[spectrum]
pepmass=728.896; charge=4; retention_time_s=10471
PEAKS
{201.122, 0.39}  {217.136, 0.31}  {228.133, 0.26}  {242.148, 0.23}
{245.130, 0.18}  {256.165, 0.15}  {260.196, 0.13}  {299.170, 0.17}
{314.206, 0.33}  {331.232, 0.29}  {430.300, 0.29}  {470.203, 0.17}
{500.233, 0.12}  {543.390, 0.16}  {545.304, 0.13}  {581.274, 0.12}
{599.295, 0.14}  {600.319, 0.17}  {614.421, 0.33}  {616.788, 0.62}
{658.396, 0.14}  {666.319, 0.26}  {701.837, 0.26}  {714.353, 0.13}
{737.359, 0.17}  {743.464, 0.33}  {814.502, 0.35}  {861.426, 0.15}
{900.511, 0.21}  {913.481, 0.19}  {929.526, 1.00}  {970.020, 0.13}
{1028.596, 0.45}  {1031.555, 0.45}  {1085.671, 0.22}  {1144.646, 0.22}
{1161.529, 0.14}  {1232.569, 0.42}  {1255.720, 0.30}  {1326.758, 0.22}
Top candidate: VAGMLQNFEGNAVAAIAGGLVDAEALVALK
Estimated confidence: near certain, 99%
Other candidates: none
PTMs: none
Source protein: NADH-ubiquinone oxidoreductase 75 kDa subunit, mitochondrial (Ndufs1, Q91VD9)
Protein positions: 326-355
Organism: Mus musculus
Residues whose order the peaks leave open: V1-G3, M4-Q6, E9-N11, V13-I16, G18-L20, L29-K30
Annotated peaks: 260.196: y2; 331.232: y3; 430.300: y4; 543.390: y5; 614.421: y6; 743.464: y7; 814.502: y8; 929.526: y9; 1028.596: y10; 1255.720: y13; 1326.758: y14; 228.133: b3; 600.319: b6; 714.353: b7; 861.426: b8; 1161.529: b11; 1232.569: b12; 314.206: y3-NH3; 217.136: int ML-CO; 242.148: int LQ; 245.130: int ML; 256.165: int AAI; 299.170: int IAGG

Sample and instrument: The analysed material came from Mus musculus. The proteins had been digested by trypsin. Instrument and fragmentation method: Q Exactive Plus, HCD.